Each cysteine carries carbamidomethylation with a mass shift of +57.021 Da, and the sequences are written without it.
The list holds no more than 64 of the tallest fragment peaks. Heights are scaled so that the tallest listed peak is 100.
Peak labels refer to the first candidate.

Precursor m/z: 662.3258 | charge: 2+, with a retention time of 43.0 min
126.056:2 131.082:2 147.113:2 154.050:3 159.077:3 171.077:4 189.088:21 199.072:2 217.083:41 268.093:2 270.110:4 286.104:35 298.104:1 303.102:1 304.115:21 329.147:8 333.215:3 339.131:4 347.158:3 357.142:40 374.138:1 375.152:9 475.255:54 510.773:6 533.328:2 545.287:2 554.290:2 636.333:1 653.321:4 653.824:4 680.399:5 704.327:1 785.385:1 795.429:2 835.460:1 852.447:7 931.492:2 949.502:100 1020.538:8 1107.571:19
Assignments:
SA-CO internal	131.082
y1	147.113
SA internal	159.077
a2	189.088
b2-H2O	199.072
b2	217.083
PGD internal	270.110
b3-H2O	286.104
b3	304.115
y3	333.215
a4	347.158
b4-H2O	357.142
b4	375.152
y9 2+	475.255
y10 2+	510.773
y5	533.328
y11-H2O 2+	545.287
y11 2+	554.290
prec-H2O 2+	653.321
prec-H2O 2+ isotope	653.824
y6	680.399
y7	795.429
y8	852.447
y9-H2O	931.492
y9	949.502
y10	1020.538
y11	1107.571
Peptide candidates:
* SESAPGDFSLSVK	confident
PTMs: none
Molecular formula: C57H90N14O22
Mass error: +1.2 ppm
Share of listed intensity explained: 93%
Cleavages seen: 9 of 12
Protein: Growth factor receptor-bound protein 2 (GRB2, P62993)
Protein positions: 88-100
Species: Homo sapiens
Precursor neutral mass: 1322.637 Da

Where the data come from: Organism: Homo sapiens. MS2 fragmentation method: HCD.